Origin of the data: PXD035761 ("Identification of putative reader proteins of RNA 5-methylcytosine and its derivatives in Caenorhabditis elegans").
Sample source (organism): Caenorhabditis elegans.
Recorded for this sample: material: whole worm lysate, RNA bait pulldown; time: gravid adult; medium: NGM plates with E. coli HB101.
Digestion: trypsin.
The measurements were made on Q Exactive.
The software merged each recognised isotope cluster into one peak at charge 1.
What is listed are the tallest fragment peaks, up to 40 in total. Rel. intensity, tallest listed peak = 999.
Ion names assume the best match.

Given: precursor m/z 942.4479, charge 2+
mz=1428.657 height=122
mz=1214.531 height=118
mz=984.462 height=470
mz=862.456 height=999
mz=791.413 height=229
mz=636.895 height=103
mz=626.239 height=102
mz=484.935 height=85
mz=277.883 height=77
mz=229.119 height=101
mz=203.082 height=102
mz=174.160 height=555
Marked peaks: 984.46 = y8, 1214.53 = y10, 1428.66 = y12, 229.12 = b2
Putative peptide: IDVQTLDDPELDEPER
Estimated confidence: 0.90
Elemental formula: C79H126N20O33
Precursor mass error: +0.9 ppm
Matched intensity: 26%
Bonds covered: 4 of 15
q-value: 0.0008
Observed mass: 1882.881 Da